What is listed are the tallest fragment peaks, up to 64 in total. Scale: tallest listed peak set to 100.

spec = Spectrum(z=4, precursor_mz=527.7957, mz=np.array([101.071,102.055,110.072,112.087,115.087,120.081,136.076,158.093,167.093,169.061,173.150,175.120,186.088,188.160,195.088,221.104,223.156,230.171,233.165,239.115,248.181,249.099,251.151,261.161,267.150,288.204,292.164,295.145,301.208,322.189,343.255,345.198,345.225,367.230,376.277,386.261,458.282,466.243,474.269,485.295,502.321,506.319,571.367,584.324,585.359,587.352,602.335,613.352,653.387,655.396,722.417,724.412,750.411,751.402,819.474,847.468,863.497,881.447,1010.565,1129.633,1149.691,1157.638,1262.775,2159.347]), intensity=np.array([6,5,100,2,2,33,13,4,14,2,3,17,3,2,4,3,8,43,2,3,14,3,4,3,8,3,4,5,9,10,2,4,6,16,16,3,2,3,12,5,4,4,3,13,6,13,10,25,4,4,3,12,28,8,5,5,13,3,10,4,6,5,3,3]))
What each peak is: [(175.12, "y1 +R"), (345.23, "y3 +AV"), (474.27, "y4 +E"), (587.35, "y5 +I"), (724.41, "y6 +H"), (301.21, "b1 +(tmt)-A"), (485.30, "b3 +PS"), (613.35, "b4 +Q"), (750.41, "b5 +H"), (863.50, "b6 +I"), (1010.57, "b7 +F"), (1157.64, "b8 +F"), (158.09, "y1-NH3"), (585.36, "a4"), (722.42, "a5"), (1129.63, "a8"), (223.16, "internal-HI-CO"), (233.17, "internal-IF-CO"), (251.15, "internal-HI"), (261.16, "internal-IF"), (267.15, "internal-FF-CO"), (295.15, "internal-FF"), (466.24, "internal-SQHI"), (101.07, "imm. Q"), (102.06, "imm. E"), (110.07, "imm. H"), (112.09, "imm. R-NH3"), (120.08, "imm. F"), (230.17, "cleaved tag")]
Ranking: {"(tmt)-APSQHIFFVQHIEAVR": "99%"}
Modifications: a TMT 6/10/11-plex tag on the N-terminus
Calculated mass: 2107.1530 Da
Intensity explained: 66%
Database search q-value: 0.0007
Organism: Homo sapiens
Order not shown by the fragments: P2-S3, V9-Q10, A14-V15

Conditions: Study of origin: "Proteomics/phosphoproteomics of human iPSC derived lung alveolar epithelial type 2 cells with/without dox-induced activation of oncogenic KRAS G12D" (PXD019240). The sample was obtained from Homo sapiens. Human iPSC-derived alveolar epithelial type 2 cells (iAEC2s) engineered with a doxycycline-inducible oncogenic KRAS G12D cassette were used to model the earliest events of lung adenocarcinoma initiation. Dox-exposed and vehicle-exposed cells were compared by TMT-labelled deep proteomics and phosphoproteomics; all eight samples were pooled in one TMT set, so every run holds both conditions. enzyme=trypsin. MS used: Q Exactive HF-X. Peaks come from MaxQuant's processed lists, in which most multiply charged fragments are given as 1+.